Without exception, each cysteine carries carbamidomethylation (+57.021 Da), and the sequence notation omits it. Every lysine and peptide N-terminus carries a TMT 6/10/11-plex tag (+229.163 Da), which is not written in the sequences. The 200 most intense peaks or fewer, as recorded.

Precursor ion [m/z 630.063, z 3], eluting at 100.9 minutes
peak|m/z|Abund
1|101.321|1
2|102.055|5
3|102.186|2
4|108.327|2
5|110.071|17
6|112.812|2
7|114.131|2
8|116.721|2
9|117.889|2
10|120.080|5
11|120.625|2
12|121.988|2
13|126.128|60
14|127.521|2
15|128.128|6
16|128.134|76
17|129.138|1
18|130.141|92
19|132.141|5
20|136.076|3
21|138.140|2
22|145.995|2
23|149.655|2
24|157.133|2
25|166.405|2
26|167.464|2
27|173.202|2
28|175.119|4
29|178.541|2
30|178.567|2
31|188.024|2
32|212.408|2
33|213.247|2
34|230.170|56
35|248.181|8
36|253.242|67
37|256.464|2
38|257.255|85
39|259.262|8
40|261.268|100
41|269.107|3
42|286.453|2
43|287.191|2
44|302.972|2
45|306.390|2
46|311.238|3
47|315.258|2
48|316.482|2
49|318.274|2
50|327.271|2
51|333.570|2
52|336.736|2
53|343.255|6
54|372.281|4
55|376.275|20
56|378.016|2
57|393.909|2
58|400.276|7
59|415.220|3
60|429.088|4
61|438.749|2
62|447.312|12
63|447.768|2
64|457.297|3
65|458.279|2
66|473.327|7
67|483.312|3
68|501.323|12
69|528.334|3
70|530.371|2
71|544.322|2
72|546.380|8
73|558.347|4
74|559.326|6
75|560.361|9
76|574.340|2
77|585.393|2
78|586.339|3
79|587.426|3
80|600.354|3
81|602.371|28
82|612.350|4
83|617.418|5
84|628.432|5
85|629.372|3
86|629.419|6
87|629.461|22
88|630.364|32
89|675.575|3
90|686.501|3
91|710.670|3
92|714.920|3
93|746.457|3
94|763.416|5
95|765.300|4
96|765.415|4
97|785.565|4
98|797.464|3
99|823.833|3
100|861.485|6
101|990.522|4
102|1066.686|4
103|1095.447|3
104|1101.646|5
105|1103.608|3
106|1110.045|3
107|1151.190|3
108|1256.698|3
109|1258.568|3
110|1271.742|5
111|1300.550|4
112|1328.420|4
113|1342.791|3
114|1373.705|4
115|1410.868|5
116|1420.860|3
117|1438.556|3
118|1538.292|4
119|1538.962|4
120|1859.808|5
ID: KVVLEDEAVAK (highly likely, 90%)
Intensity explained: 37%
Bonds covered: 10 of 10
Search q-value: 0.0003
Source protein: Dynein heavy chain, axonemal (MGAL_10B071738, A0A8B6E1I1)
Position in protein: 2753-2763
Organism: Mytilus galloprovincialis
Neutral mass: 1887.167 Da
Order not fixed by the main ion series: none
Fragment annotation: 102.055 -> E immonium; 126.128 -> tag reporter; 128.128 -> tag reporter; 128.134 -> tag reporter; 129.138 -> tag reporter; 130.141 -> tag reporter; 230.170 -> intact tag; 376.275 -> y1; 447.312 -> y2; 546.380 -> y3; 587.426 -> b1; 617.418 -> y4; 686.501 -> b2; 746.457 -> y5; 785.565 -> b3; 861.485 -> y6; 990.522 -> y7; 1103.608 -> y8; 1271.742 -> b7; 1342.791 -> b8

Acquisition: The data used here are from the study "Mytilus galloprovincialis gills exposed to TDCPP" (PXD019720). Biological source: Mytilus galloprovincialis. Sample conditions: run type: fraction series; material: gills; mixed conditions: control, solvent control (acetone) and TDCPP 10 µg/L at 7 and 28 days; extract: high pH reversed-phase peptide fraction; fraction: fraction 5. enzyme=trypsin. What were the spectra measured on? LTQ Orbitrap Elite.